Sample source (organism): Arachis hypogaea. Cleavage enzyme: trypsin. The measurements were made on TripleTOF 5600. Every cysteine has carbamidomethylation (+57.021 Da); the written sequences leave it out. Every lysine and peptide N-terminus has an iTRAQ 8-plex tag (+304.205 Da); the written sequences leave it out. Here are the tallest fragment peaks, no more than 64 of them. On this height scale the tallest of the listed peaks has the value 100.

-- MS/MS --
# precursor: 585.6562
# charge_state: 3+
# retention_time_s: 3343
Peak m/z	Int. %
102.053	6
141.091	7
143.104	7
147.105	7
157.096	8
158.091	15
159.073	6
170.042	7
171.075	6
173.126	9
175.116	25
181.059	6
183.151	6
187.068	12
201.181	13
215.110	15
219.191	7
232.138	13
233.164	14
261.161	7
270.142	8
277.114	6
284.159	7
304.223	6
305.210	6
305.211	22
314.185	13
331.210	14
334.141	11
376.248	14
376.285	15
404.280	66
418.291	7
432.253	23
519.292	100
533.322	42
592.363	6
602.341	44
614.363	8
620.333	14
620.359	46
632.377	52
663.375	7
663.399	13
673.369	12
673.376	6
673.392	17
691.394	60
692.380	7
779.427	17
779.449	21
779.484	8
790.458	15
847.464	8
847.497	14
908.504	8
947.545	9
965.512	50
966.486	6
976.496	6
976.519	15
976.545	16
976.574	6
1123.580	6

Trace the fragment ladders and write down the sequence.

With a charge of 3+, the precursor at m/z 585.6562 amounts to 1753.947 Da as a neutral molecule.

The y-ion series, read from the C-terminus, with a start of 19.018 (water plus a proton):
y1 175.116: +156.098 = R
y2 232.138: +57.022 = G
y3 331.210: +99.072 = V
y4 432.253: +101.043 = T
y5 519.292: +87.039 = S
y6 632.377: +113.085 = L/I
y7 779.449: +147.072 = F
y ion 965.512: +186.063 = a mass that would fit W, or A + D, or E + G
What remains between the final y ion and the whole peptide (MH+)? 789.44 = a stretch that the mass alone does not identify

b ladder (N-terminus first), start = proton (1.007):
b1 404.280: +403.273 = V with the terminal +304.21
b2 533.322: +129.042 = E
b3 620.359: +87.037 = S
b4 691.394: +71.035 = A
b5 790.458: +99.064 = V
b6 847.497: +57.039 = G

The complement of y 779.449 lies 129.02 from b 847.497: E

Peptide: VESAVGEFLSTVGR | calculated mass: 1753.952 Da. The masses do not tell L from I, so that choice is not read from the ladders.

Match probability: 99%
Ion assignments: 519.292 y5, 404.280 b1, 691.394 b4, 632.377 y6, 965.512 y9, 620.359 b3, 602.341 b3-H2O, 533.322 b2, 175.116 y1, 432.253 y4, 305.211 cleaved tag, 779.449 y7, 376.285 a1, 790.458 b5, 158.091 y1-NH3, 215.110 y2-NH3, 976.519 b7, 233.164 FL-CO internal, 331.210 y3, 847.497 b6, 314.185 y3-NH3, 232.138 y2, 663.399 a4, 334.141 GEF internal, 157.096 VG internal, 614.363 y6-H2O, 261.161 FL internal, 592.363 a3, 673.376 b4-H2O, 1123.580 b8